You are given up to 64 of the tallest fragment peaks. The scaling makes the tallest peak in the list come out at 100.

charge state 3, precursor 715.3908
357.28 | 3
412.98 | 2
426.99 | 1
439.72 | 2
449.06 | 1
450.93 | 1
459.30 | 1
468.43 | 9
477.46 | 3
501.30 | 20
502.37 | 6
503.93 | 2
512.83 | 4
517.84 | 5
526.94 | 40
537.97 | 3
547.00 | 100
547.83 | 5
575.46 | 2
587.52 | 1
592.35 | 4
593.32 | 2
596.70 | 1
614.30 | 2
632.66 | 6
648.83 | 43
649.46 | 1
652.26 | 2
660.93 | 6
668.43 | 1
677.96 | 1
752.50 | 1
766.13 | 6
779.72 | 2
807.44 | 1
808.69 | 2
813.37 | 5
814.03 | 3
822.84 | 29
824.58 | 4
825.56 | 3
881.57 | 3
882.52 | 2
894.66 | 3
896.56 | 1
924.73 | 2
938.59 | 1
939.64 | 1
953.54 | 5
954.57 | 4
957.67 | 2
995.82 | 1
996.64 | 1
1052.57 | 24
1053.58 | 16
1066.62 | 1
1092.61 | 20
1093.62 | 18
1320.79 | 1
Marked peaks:
  501.30 y(5)
  824.58 y(8) +PLL
  412.98 y(8)^2
  881.57 y(9) +G
  1092.61 y(12) +PGG
  547.00 y(12)^2
  894.66 y(21)^2
  357.28 b(3) +RLS
  953.54 b(11)
  477.46 b(11)^2
  1052.57 b(12) +V
  526.94 b(12)^2
  575.46 b(13)^2 +P
  660.93 b(16)^2 +GGG
  766.13 b(18)^2 +PL
  822.84 b(19)^2 +L
  537.97 y(12)-H2O^2
  468.43 b(11)-H2O^2
  517.84 b(12)-H2O^2
  813.37 b(19)-H2O^2
  502.37 y(5) isotope
  882.52 y(9) isotope
  954.57 b(11) isotope
  1053.58 b(12) isotope
Putative peptide: RLSPPGGSGSGVPGGGPLLPTAGR (confidence 0.99)
Mods: none; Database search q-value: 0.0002

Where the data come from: Species in the dataset: Mus musculus and Rattus norvegicus. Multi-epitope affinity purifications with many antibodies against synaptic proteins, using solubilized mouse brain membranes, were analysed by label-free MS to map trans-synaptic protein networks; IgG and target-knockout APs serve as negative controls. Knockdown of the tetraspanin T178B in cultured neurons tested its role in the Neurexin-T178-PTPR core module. Sample conditions: material: brain membrane fraction; treatment: affinity purification with anti-GBRA1; method: Orbitrap Elite, CID top10. Protein cleavage by trypsin. Fragments were measured at unit resolution, so match them within 0.5 m/z.